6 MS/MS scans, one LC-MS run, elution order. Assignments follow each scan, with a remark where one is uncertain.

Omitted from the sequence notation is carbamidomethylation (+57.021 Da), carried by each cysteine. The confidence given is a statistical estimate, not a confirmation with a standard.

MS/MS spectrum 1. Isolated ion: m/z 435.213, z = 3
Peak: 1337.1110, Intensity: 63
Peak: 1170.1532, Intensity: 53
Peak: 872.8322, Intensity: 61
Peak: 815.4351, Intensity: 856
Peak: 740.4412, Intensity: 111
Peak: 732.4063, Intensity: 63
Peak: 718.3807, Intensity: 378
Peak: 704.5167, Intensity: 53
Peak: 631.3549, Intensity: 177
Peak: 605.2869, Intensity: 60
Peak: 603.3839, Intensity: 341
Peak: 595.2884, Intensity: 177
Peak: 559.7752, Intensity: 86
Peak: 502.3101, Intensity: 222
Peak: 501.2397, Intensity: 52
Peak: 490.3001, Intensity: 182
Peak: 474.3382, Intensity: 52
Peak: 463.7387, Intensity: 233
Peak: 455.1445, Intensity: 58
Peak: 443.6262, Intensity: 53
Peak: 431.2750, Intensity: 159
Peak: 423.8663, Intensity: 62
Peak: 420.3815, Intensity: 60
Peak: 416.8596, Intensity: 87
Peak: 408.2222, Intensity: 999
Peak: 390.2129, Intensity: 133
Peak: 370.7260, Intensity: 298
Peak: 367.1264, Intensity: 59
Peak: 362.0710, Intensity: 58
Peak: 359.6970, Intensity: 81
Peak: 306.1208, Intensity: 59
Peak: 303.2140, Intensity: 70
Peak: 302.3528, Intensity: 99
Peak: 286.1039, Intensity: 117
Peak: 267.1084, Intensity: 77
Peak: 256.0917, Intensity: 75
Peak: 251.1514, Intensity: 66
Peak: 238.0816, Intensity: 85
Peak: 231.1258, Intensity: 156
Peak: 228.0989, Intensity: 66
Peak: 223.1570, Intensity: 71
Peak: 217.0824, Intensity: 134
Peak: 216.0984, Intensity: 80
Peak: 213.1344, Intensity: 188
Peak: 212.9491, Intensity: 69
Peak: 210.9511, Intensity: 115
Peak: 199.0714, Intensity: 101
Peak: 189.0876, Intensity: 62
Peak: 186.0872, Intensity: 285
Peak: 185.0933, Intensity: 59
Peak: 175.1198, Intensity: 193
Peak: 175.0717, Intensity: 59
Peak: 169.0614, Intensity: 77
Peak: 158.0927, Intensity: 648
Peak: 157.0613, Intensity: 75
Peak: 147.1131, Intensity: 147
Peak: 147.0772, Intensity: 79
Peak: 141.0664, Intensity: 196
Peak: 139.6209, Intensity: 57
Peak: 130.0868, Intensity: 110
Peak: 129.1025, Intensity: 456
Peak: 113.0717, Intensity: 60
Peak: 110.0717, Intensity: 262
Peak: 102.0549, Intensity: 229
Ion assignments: y1 = 175.1198 | y2 = 303.2140 | y3 = 431.2750 | y4 = 502.3101 | y5 = 631.3549 | y6 = 718.3807 | y6²⁺ = 359.6970 | y7 = 815.4351 | y7²⁺ = 408.2222 | y10²⁺ = 559.7752 | y11²⁺ = 595.2884 | b2 = 186.0872 | y8-H2O²⁺ = 463.7387 | b2-NH3 = 169.0614 | b3-NH3 = 256.0917 | a2 = 158.0927 | internal SS-CO = 147.0772 | internal SS-H2O = 157.0613 | internal SS = 175.0717 | internal PS = 185.0933 | internal SE-CO = 189.0876 | internal SE-H2O = 199.0714 | internal SE = 217.0824 | imm(E) = 102.0549
Putative peptide: NASSEPSEAQKR 0.99
Modified residues: none; Matched intensity: 55%; Bonds covered: 9 of 11

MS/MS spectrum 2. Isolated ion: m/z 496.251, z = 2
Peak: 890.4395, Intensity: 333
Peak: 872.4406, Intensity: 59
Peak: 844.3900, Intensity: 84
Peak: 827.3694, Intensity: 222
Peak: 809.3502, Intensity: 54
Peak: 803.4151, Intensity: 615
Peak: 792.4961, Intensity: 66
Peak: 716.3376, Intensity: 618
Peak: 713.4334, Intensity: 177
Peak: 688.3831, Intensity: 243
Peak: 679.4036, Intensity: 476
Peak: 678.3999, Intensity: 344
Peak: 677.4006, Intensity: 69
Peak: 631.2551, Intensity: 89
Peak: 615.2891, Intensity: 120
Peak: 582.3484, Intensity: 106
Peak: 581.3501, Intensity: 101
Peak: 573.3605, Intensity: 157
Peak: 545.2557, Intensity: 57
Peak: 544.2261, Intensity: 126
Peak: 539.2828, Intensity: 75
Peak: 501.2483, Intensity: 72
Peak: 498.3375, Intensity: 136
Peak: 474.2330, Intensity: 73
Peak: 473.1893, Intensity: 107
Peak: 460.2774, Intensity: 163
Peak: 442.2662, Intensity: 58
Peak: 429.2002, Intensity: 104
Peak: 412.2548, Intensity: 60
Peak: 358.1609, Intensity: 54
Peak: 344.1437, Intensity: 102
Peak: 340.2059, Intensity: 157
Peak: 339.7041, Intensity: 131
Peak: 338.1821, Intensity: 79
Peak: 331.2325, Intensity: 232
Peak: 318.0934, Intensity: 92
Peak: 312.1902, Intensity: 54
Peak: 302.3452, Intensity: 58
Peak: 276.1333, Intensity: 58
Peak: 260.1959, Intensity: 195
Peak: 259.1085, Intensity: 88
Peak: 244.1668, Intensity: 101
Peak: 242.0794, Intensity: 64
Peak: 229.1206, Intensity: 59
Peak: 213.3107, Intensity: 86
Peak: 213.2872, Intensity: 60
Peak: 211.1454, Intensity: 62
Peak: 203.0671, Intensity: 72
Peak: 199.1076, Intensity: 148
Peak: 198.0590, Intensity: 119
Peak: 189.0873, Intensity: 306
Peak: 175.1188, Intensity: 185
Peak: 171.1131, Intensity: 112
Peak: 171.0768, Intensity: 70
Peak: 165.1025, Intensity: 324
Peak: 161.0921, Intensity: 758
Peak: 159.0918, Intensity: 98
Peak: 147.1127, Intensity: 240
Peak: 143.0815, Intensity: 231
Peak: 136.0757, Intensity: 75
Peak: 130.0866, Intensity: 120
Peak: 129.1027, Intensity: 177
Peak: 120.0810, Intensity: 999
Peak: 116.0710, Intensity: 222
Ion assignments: y1 = 147.1127 | y2 = 260.1959 | y3 = 331.2325 | y4 = 460.2774 | y5 = 573.3605 | y6 = 688.3831 | y7 = 803.4151 | y8 = 890.4395 | b2 = 189.0873 | y1-H2O = 129.1027 | y1-NH3 = 130.0866 | y4-H2O = 442.2662 | y8-H2O = 872.4406 | b2-H2O = 171.0768 | b8-H2O = 827.3694 | a2 = 161.0921 | internal SDD = 318.0934 | internal DDI = 344.1437 | internal DIE = 358.1609 | internal DIEA = 429.2002 | internal DDIE = 473.1893
Putative peptide: TSDDIEALK 0.99
Modified residues: none; Matched intensity: 40%; Bonds covered: 8 of 8
Looks chimeric with: FQTNYYR, charge 2, m/z 496.24; its peaks: y1 = 175.1188 | b2 = 276.1333 | y2 = 338.1821 | y3 = 501.2483 | y4 = 615.2891 | y5 = 716.3376 | y6 = 844.3900

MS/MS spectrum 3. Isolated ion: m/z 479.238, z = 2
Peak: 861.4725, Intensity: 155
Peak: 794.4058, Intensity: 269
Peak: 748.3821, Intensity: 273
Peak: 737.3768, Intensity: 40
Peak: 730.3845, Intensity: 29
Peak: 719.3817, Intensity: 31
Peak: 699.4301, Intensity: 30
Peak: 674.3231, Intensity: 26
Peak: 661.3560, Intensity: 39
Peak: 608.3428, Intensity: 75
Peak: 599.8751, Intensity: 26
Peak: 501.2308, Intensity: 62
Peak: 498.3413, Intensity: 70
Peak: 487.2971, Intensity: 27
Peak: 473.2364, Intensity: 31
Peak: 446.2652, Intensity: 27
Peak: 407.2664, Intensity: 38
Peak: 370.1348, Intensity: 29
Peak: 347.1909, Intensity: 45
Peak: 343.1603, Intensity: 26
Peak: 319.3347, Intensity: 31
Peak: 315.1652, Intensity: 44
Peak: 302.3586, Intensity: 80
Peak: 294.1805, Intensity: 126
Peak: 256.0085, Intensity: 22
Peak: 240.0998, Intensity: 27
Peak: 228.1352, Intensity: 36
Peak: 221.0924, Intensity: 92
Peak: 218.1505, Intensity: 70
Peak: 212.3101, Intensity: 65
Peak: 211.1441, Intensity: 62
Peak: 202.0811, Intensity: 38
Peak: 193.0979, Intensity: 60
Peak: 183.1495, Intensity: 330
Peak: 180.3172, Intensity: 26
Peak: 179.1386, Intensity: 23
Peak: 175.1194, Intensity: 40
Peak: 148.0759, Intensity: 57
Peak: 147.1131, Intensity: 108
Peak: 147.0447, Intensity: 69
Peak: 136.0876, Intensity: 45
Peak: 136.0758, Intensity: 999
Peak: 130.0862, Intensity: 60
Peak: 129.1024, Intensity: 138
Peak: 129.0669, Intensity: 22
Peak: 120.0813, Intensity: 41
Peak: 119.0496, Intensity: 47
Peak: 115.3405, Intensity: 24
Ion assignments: y1 = 147.1131 | y2 = 294.1805 | y3 = 407.2664 | y5 = 608.3428 | y6 = 737.3768 | y7 = 794.4058 | b2 = 221.0924 | y1-H2O = 129.1024 | y1-NH3 = 130.0862 | a2 = 193.0979 | internal SN = 202.0811 | internal NI = 228.1352 | internal SNI = 315.1652 | imm(F) = 120.0813 | imm(Y) = 136.0758
Putative peptide: YGESNIFK 0.99
Modified residues: none; Matched intensity: 52%; Bonds covered: 6 of 7

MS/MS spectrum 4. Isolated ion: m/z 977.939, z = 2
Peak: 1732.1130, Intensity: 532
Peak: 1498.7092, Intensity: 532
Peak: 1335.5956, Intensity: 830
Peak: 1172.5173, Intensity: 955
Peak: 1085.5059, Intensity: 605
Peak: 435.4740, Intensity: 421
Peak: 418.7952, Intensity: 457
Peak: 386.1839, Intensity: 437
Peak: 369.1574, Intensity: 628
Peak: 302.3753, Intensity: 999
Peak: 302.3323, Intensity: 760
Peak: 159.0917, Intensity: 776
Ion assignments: y10 = 1085.5059 | y11 = 1172.5173 | y12 = 1335.5956 | b3 = 386.1839 | b3-NH3 = 369.1574 | imm(W) = 159.0917
Putative peptide: QAWAYYSSGANDEVTHR 0.90
Modified residues: none; Matched intensity: 53%; Bonds covered: 4 of 16

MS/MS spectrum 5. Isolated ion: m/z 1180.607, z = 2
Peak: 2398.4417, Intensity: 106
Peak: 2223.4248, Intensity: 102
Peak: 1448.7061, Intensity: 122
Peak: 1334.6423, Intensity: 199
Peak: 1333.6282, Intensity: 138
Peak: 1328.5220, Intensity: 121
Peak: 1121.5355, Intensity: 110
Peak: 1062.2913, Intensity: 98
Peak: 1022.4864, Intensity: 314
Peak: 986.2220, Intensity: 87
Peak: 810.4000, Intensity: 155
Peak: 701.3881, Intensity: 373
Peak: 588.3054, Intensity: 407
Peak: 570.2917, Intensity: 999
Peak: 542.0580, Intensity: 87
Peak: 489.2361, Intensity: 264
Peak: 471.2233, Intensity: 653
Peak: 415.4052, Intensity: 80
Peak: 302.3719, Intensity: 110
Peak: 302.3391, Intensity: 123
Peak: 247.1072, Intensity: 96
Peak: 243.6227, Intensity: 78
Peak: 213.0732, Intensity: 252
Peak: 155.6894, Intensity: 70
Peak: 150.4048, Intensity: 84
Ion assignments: y7 = 810.4000 | y9 = 1022.4864 | y10 = 1121.5355 | y12 = 1333.6282 | b4 = 489.2361 | b5 = 588.3054 | b6 = 701.3881 | b4-H2O = 471.2233 | b5-H2O = 570.2917 | y12 iso1 = 1334.6423
Putative peptide: (pyro)-QLYTVLIVNPDVPDLSNDSFK 0.90
Modified residues: cyclisation to pyroglutamate on the N-terminus; Matched intensity: 69%; Bonds covered: 7 of 20

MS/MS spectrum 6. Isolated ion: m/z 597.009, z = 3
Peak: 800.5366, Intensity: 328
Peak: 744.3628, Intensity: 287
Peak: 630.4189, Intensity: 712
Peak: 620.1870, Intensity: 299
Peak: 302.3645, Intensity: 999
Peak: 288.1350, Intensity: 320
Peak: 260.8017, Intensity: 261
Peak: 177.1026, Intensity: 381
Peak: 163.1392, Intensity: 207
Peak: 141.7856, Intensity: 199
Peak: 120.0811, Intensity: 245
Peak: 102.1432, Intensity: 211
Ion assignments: y6 = 630.4189 | y8 = 800.5366 | b3-H2O = 288.1350 | b7-H2O = 744.3628 | a2 = 177.1026 | imm(F) = 120.0811
Putative peptide: GFTLEDVVQAVGILSLK 0.60

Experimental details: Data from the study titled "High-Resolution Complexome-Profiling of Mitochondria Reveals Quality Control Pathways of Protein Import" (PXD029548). The analysed material came from Saccharomyces cerevisiae. Complexome profiling of yeast mitochondria: digitonin-solubilised mitochondrial protein assemblies were separated by blue native gel electrophoresis, the gel lane was cryo-sliced into 0.3 mm slices and each slice was analysed by quantitative LC-MS to build abundance-mass profiles for the mitochondrial proteome. The profiles were used to find assemblies and quality-control factors at the protein import gate. Proteolytic enzyme: trypsin. The measurements were made on Orbitrap Exploris 480.